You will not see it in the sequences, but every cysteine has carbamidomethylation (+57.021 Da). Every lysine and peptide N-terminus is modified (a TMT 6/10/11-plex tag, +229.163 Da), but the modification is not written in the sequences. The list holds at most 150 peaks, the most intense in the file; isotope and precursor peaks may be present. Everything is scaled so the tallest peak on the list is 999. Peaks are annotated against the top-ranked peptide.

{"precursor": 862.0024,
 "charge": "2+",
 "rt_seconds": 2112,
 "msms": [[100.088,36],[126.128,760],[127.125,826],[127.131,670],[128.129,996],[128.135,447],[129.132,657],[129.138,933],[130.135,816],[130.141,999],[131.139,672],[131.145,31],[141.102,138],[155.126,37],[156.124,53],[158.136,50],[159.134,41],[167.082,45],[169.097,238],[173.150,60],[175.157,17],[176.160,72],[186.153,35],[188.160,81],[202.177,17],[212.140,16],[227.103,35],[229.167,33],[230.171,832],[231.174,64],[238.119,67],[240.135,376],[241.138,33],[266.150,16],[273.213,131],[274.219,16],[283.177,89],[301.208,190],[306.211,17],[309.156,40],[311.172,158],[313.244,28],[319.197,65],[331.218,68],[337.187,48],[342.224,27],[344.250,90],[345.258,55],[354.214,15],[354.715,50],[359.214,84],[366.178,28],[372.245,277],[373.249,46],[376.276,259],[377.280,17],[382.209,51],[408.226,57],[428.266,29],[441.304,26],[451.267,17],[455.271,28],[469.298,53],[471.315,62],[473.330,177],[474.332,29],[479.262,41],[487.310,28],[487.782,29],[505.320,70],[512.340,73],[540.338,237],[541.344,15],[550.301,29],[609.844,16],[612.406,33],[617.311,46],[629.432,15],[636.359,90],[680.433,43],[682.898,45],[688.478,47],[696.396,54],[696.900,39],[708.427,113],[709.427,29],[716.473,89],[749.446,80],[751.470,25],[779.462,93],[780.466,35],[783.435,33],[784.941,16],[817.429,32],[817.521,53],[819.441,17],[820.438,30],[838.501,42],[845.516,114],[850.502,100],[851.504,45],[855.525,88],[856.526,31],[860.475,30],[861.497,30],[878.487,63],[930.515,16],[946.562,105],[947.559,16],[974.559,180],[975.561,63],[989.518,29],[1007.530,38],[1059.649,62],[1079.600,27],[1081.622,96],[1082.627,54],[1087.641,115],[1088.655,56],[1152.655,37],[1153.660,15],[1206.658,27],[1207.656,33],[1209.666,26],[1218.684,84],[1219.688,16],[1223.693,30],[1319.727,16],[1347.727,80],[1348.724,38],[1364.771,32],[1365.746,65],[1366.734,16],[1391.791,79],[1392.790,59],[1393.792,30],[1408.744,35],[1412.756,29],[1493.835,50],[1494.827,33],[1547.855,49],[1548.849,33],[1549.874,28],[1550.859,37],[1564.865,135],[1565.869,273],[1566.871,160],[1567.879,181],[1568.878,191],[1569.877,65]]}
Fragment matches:
y1: 376.276
y2: 505.320
y3: 636.359
y4: 749.446
y5: 878.487
y6: 1007.530
y7(2+): 682.898
b1: 359.214
b2: 716.473
b3: 845.516
b4: 974.559
b4(2+): 487.782
b5: 1087.641
b6: 1218.684
b6(2+): 609.844
b7: 1347.727
y2-H2O: 487.310
y6-H2O: 989.518
a1: 331.218
a2: 688.478
a3: 817.521
a4: 946.562
a5: 1059.649
a7: 1319.727
cleaved tag: 230.171
tag reporter: 126.128
tag reporter: 127.125
tag reporter: 127.131
tag reporter: 128.129
tag reporter: 128.135
tag reporter: 129.132
tag reporter: 129.138
tag reporter: 130.135
tag reporter: 130.141
tag reporter: 131.139
tag reporter: 131.145
cleaved tag M+1: 231.174
y1 M+1: 377.280
a4 M+1: 947.559
b4 M+1: 975.561
b6 M+1: 1219.688
b7 M+1: 1348.724
Putative peptide: EKEELMEK
Probability: 99%
Close rivals: none
Molecular formula: C67[13C]12H134N13[15N]3O23S; Calculated mass: 1721.9842 Da; Precursor mass error: +3.5 ppm; Intensity explained: 61%; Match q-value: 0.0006; From protein: Moesin (Msn, P26041); Position in protein: 343-350; Taxon: Mus musculus

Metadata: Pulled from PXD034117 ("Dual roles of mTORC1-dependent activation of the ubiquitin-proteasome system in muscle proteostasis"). The analysed material came from Mus musculus. The sample: material: skeletal muscle. Digested with trypsin. Measured on Q Exactive HF.